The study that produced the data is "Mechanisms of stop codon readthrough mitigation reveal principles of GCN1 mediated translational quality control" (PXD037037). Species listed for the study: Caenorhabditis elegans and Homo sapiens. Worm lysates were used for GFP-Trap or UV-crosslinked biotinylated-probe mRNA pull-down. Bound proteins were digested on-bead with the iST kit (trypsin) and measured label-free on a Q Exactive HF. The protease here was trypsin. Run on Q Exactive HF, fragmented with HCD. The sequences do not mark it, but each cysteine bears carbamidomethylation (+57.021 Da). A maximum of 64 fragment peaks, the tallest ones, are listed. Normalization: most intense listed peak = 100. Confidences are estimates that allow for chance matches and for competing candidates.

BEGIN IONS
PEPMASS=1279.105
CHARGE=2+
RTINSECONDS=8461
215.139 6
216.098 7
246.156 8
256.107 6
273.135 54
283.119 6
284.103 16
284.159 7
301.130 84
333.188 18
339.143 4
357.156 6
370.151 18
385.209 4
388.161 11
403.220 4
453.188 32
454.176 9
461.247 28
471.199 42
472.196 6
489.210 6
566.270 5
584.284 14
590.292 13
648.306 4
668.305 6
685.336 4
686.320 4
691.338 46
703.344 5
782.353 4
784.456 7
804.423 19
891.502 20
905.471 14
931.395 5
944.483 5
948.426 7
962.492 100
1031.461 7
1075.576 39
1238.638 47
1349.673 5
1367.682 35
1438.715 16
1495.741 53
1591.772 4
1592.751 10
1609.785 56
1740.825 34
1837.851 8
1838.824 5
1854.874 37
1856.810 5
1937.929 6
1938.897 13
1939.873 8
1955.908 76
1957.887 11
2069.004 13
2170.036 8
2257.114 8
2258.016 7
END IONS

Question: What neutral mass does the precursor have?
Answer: Result 2556.195 Da; calc: (m/z − 1.00728) × 2.

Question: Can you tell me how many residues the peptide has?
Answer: 23 residues long.

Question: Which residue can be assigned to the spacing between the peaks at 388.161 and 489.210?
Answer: A gap of 101.049 fits threonine (T), residue mass 101.048.

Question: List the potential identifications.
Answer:
- NWSTITNMNGAEYIGTITEQSAR, probability 99%

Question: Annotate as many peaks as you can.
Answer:
internal TI 215.14
internal TN 216.10
y2+ 246.16
a2+ 273.14
b2-H2O+ 283.12
b2-NH3+ 284.10
b2+ 301.13
y3+ 333.19
b3-H2O+ 370.15
b3+ 388.16
internal STIT 403.22
y4+ 461.25
b4-H2O+ 471.20
b4+ 489.21
b5-H2O+ 584.28
y5+ 590.29
b6-H2O+ 685.34
b6-NH3+ 686.32
y6+ 691.34
b6+ 703.34
y7+ 804.42
y8+ 905.47
b8-NH3+ 931.40
y9-H2O+ 944.48
b8+ 948.43
y9+ 962.49
y10+ 1075.58
y11+ 1238.64
y12-H2O+ 1349.67
y12+ 1367.68
y13+ 1438.72
y14+ 1495.74
y15-H2O+ 1591.77
y15-NH3+ 1592.75
y15+ 1609.79
y16+ 1740.83
y17-NH3+ 1837.85
y17+ 1854.87
y18-NH3+ 1938.90
y18+ 1955.91
y19+ 2069.00
y20+ 2170.04

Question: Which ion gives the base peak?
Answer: m/z 962.492 corresponds to y9+, i.e. the last 9 residues (GTITEQSAR), charge 1+.